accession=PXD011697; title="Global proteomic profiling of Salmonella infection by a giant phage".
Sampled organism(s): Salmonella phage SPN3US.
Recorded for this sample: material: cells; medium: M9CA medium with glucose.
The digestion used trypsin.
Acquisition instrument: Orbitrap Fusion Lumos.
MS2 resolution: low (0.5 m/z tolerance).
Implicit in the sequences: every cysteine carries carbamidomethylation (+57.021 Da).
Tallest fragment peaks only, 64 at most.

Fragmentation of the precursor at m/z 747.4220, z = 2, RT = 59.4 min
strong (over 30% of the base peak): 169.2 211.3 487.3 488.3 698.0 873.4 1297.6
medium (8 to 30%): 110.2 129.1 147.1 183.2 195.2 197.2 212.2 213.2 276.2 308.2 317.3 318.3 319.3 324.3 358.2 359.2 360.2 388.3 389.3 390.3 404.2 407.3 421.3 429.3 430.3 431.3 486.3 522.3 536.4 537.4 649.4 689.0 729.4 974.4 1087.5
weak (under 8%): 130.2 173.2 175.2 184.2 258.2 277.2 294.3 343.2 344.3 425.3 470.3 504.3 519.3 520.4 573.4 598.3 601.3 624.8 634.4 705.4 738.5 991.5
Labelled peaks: y1 147.1, y3 404.2, y4 519.3, y5 705.4, y7 873.4, y8 974.4, y9 1087.5, y11 1297.6, y11++ 649.4, y12++ 698.0, b2 197.2, b3 294.3, b4 407.3, b5 520.4, y1-H2O 129.1, y2-H2O 258.2, y12-H2O++ 689.0, b4-H2O 389.3, a2 169.2, y2 or b3-H2O 276.2, precursor-H2O++ 738.5
Call: VPPLLTPAWDKEK, almost certain
Modifications: none
Formula: C71H112N16O19
Precursor mass error: +0.3 ppm
Explained intensity: 41%
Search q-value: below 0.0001
Protein match: Uncharacterized protein (SPN3US_0119, G5DEL2)
Location: 166-178
Taxon: Salmonella phage
Precursor neutral mass: 1492.829 Da